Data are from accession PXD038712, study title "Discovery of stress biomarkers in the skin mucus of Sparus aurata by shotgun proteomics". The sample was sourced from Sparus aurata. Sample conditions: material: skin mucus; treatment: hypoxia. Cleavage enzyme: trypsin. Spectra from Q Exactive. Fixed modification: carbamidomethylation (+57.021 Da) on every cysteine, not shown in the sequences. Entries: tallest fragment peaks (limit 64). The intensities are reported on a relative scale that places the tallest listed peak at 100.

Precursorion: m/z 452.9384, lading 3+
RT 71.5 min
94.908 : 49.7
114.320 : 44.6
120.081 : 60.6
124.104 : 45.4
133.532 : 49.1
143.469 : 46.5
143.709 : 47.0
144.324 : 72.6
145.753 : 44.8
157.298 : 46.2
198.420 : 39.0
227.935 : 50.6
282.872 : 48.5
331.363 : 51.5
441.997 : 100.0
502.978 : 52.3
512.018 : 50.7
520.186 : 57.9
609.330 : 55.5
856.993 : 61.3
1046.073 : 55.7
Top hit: HIKQLKFEVSK (weak, 60%)
Precursor neutral mass: 1355.793 Da
Peak annotations: {"609.330": "y5", "120.081": "immonium F"}